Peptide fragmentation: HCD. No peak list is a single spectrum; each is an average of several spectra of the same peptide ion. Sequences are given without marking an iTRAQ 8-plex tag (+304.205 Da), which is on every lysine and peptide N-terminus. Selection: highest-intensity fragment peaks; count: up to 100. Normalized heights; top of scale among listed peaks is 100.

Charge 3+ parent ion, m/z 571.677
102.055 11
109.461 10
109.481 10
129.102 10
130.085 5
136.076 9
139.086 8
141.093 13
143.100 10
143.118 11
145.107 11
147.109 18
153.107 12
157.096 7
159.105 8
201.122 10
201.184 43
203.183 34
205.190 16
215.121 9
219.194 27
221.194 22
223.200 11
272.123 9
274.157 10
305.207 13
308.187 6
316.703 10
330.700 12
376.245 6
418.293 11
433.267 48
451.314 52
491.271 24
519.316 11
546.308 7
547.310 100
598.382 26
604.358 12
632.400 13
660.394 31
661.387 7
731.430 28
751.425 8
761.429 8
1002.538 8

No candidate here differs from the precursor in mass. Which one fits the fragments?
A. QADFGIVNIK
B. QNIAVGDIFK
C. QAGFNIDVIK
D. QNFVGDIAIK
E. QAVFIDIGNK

B fits best. Matches among the b and y ions: 2 for A, 7 for B, 2 for C, 3 for D and 2 for E.

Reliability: 0.99
Ion assignments: 547.310 b2; 451.314 y1; 433.267 b1; 660.394 b3; 731.430 b4; 598.382 y2; 632.400 a3; 305.207 intact tag; 519.316 a2; 129.102 internal VG-CO; 272.123 internal VGD; 1002.538 b7; 661.387 b3 13C; 157.096 internal VG